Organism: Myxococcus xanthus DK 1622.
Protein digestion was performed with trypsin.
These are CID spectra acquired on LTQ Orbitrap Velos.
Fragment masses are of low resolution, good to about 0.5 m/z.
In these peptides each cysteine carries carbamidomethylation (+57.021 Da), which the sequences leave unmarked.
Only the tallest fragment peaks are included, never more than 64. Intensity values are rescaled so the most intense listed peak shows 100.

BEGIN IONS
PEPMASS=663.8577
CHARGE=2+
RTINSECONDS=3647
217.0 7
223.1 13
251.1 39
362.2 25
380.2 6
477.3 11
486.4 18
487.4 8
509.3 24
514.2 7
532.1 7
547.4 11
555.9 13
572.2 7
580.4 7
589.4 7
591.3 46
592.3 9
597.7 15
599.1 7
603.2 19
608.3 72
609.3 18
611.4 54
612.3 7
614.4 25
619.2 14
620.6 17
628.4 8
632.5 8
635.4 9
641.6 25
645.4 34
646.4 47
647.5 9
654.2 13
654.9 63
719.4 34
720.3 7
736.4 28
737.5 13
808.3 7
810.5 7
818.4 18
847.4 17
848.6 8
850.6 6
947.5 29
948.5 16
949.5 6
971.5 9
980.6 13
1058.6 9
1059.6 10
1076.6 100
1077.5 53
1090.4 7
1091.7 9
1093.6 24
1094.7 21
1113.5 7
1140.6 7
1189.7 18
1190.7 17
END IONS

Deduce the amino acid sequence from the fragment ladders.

Precursor record: m/z 663.8577 | charge 2+ | neutral mass 1325.701 Da.

Series: y; read from: C-terminus; start: water plus a proton (19.018):
y ion 591.3: +572.3 = a gap, left open
y ion 719.4: +128.1 = K/Q
y ion 818.4: +99.0 = V
y ion 947.5: +129.1 = E
y ion 1076.6: +129.1 = E
y ion 1189.7: +113.1 = L/I
Going from the last y ion to the whole peptide (MH+): 137.0 = H

b ladder from the N-terminus, baseline proton = 1.007:
b2 251.1: +250.1 = tentatively H + L/I, or S + Y, order unknown
b3 380.2: +129.1 = E
b4 509.3: +129.1 = E
b5 608.3: +99.0 = V
b6 736.4: +128.1 = K/Q
b8 980.6: +244.2 = tentatively D + E, or F + P, or L/I + M, or M(+15.99) + P, order unknown
b9 1093.6: +113.0 = L/I
Remainder from the last b ion to MH+ minus water: 215.1 = tentatively K/Q + S, or N + T, order unknown

What the steps support is HLEEV(K/Q)<244.2>L<215.1>; they leave the rest open. I and L are not distinguished.

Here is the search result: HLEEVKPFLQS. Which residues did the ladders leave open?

244.2 = PF (calculated 244.121)
215.1 = QS (calculated 215.091)
Calculated mass 1325.698 Da; observed 1325.701 Da.

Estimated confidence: 99%
Fragment ions:
- y5, 591.3
- y6, 719.4
- y7, 818.4
- y8, 947.5
- y9, 1076.6
- y10, 1189.7
- b2, 251.1
- b3, 380.2
- b4, 509.3
- b5, 608.3
- b6, 736.4
- b8, 980.6
- b9, 1093.6
- b9(2+), 547.4
- b10(2+), 611.4
- y2-NH3, 217.0
- y4-NH3, 477.3
- y9-H2O, 1058.6
- b3-H2O, 362.2
- a2, 223.1
- parent-H2O(2+), 654.9
- y5 M+1, 592.3
- b5 M+1, 609.3
- y6 M+1, 720.3
- b6 M+1, 737.5
- y8 M+1, 948.5
- y9 M+1, 1077.5
- y10 M+1, 1190.7